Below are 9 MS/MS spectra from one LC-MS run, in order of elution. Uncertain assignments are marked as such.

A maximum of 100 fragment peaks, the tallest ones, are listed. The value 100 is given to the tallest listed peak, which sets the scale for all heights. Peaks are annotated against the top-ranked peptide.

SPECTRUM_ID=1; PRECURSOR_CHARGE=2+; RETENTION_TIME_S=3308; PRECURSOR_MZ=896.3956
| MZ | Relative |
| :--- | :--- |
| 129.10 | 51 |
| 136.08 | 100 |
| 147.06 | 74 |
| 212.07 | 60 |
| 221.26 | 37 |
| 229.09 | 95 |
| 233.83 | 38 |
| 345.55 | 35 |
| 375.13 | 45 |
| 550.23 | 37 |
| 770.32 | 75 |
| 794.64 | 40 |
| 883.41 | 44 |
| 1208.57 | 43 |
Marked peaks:
770.32 y7
883.41 y8
229.09 b2
129.10 y1-H2O
212.07 b2-NH3
375.13 b3-NH3
136.08 imm Y
Likeliest peptide: NNYQEIM[+15.9949]LGYSDSNK
Probability: 60%

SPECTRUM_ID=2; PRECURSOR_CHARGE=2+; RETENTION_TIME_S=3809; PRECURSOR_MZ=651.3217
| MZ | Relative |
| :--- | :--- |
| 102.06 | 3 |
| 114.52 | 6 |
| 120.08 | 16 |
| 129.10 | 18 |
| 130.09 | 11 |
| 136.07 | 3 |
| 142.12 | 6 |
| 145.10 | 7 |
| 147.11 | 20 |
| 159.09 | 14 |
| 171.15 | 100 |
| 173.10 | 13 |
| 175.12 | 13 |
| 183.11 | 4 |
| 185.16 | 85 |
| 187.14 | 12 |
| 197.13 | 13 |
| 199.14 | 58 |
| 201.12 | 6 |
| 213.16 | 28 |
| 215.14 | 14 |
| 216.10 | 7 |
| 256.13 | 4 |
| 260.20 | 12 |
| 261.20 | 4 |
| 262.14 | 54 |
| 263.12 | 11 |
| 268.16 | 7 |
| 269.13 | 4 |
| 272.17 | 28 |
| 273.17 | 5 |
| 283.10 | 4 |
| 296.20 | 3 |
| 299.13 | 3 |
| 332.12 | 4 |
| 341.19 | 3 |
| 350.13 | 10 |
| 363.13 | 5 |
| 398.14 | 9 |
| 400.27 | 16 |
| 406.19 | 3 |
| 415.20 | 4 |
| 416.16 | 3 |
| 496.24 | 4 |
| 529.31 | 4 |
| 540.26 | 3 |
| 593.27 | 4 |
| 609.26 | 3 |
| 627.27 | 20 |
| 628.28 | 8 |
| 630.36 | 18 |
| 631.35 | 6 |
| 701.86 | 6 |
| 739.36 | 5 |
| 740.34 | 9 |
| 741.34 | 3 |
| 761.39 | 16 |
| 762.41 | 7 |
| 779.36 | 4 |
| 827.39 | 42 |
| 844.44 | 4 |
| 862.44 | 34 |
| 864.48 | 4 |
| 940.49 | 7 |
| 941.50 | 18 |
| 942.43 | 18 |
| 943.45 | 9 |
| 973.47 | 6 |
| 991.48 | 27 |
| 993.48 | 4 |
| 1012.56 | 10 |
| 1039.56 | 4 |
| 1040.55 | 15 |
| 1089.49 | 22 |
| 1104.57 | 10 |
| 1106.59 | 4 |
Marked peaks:
175.12 y1
627.27 y5
740.34 y6
827.39 y7
942.43 y8
1089.49 y9
213.16 b2
762.41 b7
609.26 y5-H2O
593.27 y10-NH3(2+)
185.16 a2
350.13 internal-FDS
120.08 imm F
136.07 imm Y
Likeliest peptide: VIFDSISYDSR
Probability: 99%
Share of listed intensity explained: 28%; Protein's organism: Streptococcus pneumoniae
Likely co-fragmented peptide: VVITATNM[+15.9949]LETMTEKPR/3 at m/z 650.67, with b2 199.14, y2 272.17, y3 400.27, y4 529.31, y5 630.36, y7 862.44

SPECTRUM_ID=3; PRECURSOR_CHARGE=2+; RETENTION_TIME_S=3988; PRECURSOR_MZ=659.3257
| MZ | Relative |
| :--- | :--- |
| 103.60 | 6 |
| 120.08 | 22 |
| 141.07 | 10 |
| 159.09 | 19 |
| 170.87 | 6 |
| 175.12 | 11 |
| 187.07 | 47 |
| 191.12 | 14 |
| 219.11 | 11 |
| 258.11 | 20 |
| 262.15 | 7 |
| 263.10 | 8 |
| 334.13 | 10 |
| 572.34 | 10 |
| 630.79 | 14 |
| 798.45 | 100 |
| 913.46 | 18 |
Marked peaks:
175.12 y1
798.45 y7
913.46 y8
187.07 b2
258.11 b3
191.12 internal-AF-CO
219.11 internal-AF
263.10 internal-FD
120.08 imm F
Likeliest peptide: GEAFDPENIGLR
Probability: 90%
Share of listed intensity explained: 76%; Protein's organism: Streptococcus pneumoniae

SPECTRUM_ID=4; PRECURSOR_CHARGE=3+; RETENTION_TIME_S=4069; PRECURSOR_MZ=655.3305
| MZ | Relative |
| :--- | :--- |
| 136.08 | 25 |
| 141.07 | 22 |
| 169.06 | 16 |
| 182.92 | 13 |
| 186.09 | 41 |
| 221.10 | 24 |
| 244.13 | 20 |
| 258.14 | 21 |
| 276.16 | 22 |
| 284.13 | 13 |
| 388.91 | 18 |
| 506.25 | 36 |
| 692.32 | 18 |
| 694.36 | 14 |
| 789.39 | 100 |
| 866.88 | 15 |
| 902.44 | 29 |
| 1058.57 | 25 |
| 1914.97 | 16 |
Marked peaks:
276.16 y2
506.25 y4
692.32 y5
789.39 y6
1058.57 y9
186.09 b2
258.14 y2-H2O
169.06 b2-NH3
244.13 internal-DK
136.08 imm Y
Likeliest peptide: ANYGVSADKGVLPWTEEK
Probability: 90%
Share of listed intensity explained: 66%; Protein's organism: Streptococcus pneumoniae

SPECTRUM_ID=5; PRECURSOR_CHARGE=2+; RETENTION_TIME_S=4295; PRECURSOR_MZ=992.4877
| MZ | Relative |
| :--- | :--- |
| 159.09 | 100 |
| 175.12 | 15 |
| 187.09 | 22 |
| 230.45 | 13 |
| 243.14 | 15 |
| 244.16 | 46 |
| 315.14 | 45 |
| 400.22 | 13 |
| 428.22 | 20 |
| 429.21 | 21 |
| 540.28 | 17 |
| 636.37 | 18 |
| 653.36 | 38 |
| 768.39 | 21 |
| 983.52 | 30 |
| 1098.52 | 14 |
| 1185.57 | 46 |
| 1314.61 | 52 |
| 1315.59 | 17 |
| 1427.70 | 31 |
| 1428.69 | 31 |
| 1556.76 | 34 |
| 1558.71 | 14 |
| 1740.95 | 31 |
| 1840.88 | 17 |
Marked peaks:
175.12 y1
540.28 y4
653.36 y5
768.39 y6
983.52 y8
1098.52 y9
1185.57 y10
1314.61 y11
1427.70 y12
1556.76 y13
315.14 b3
428.22 b4
159.09 imm W
1428.69 y12 iso1
Likeliest peptide: GAWLELESDSKDITYTR
Probability: 99%
Share of listed intensity explained: 68%; Protein's organism: Streptococcus pneumoniae

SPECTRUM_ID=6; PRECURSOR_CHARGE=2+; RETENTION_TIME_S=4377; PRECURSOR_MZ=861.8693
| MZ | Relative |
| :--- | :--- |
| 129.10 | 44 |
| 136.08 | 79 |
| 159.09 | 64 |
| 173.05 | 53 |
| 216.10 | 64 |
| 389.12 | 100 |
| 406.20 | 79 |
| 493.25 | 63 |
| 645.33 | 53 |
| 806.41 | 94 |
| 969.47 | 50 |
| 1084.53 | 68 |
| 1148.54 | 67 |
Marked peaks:
406.20 y4
493.25 y5
806.41 y8
969.47 y9
173.05 b2
389.12 b4
129.10 y1-H2O
216.10 internal-ASG
136.08 imm Y
159.09 imm W
Likeliest peptide: DGDTW[+15.9949]YYLEASGAMK
Probability: 80%
Lower-ranked matches: DGDTWYYLEASGAM[+15.9949]K [5%]
The fragments leave the site open.

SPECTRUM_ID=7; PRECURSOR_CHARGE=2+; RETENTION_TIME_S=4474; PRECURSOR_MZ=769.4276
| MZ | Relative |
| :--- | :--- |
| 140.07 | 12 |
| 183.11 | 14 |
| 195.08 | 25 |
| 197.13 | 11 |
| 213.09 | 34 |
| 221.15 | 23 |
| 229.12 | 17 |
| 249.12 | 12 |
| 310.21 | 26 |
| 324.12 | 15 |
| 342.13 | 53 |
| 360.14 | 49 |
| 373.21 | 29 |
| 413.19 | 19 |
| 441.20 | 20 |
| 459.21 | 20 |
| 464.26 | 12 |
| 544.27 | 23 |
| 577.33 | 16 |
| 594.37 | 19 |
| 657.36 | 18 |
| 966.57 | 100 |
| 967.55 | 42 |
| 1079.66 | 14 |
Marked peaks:
373.21 y3
544.27 y5
657.36 y6
966.57 y9
1079.66 y10
360.14 b3
459.21 b4
213.09 b2-H2O
342.13 b3-H2O
441.20 b4-H2O
197.13 internal-PV
229.12 internal-EV
310.21 internal-VIP
Likeliest peptide: ETEVIPVLLGNPEK
Probability: 90%
Share of listed intensity explained: 66%; Protein's organism: Streptococcus pneumoniae

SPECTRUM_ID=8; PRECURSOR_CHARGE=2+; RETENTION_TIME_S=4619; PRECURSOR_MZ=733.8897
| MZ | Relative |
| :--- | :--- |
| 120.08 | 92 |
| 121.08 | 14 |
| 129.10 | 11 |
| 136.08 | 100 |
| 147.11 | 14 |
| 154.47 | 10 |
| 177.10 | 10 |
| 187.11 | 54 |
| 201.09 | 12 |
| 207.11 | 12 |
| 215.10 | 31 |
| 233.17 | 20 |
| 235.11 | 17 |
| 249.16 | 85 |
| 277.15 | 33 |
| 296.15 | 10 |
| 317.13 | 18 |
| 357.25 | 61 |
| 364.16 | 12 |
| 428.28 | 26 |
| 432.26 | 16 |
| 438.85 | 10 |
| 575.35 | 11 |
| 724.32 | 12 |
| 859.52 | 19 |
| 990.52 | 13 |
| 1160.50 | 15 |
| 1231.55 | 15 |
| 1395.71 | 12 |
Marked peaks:
147.11 y1
357.25 y3
428.28 y4
575.35 y5
277.15 b2
129.10 y1-H2O
249.16 a2
201.09 internal-AE
207.11 internal-YA-CO
235.11 internal-YA
120.08 imm F
136.08 imm Y
121.08 imm F iso1
Likeliest peptide: LYAEMGQVFAPLK
Probability: 99%
Share of listed intensity explained: 64%; Protein's organism: Streptococcus pneumoniae

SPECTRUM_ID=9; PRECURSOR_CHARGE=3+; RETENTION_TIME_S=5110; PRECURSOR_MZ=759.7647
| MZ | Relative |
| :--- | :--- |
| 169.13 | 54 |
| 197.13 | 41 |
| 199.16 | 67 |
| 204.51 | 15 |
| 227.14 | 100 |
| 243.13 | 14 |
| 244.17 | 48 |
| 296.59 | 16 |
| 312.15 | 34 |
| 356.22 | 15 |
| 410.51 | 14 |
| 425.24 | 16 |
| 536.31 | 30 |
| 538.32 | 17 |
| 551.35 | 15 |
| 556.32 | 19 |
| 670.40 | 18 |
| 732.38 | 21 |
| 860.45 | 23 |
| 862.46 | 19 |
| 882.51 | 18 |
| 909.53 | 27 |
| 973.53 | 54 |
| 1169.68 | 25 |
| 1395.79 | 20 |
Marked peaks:
244.17 y2
732.38 y6
860.45 y7
973.53 y8
1169.68 y10
556.32 b5
882.51 b8
227.14 y2-NH3
909.53 y8-CH4SO
538.32 b5-H2O
536.31 internal-PEPVI
551.35 internal-PVIQL
Likeliest peptide: IILESINVPEPVIQLM[+15.9949]VEPK
Probability: 90%
Share of listed intensity explained: 54%; Protein's organism: Streptococcus pneumoniae

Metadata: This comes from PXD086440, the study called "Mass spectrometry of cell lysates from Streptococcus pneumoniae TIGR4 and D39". Species in the dataset: Streptococcus pneumoniae TIGR4 and Streptococcus pneumoniae D39. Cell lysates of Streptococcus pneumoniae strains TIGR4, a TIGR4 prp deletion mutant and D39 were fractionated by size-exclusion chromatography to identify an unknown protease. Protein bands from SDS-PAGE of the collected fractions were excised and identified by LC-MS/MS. The sample: strain: TIGR4; genotype: wild type; material: cell lysate; extract: size-exclusion fractions 4-5, >10 kDa, SDS-PAGE band. enzyme=trypsin. Instrument: Q Exactive HF.